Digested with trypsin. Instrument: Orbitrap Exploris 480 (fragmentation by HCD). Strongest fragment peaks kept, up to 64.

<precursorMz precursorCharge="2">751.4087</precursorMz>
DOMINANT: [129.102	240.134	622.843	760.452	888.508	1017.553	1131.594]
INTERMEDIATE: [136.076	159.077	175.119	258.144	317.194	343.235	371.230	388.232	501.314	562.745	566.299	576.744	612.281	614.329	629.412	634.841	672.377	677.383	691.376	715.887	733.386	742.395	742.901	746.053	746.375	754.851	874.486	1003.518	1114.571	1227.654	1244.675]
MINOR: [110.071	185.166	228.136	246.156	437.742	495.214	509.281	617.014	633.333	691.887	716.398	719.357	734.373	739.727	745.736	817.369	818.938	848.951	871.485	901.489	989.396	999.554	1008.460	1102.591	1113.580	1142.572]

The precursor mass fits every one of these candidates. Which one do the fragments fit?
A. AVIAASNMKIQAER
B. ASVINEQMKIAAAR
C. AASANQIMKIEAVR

B, ASVINEQMKIAAAR. Matched b and y ions stand at 3 for A, 19 for B and 2 for C.

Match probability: 90%
Annotated peaks: b2 (159.077); y1 (175.119); internal IN (228.136); b3-H2O (240.134); y2 (246.156); b3 (258.144); y3 (317.194); a4 (343.235); b4 (371.230); y4 (388.232); y5 (501.314); y9++ (509.281); y10++ (566.299); y11-NH3++ (614.329); y11++ (622.843); y6 (629.412); y12++ (672.377); y13++ (715.887); prec-NH3++ (742.901); y7 (760.452); y8-NH3 (871.485); y8 (888.508); y9 (1017.553); y10-H2O (1113.580); y10 (1131.594); y11-NH3 (1227.654); y11 (1244.675)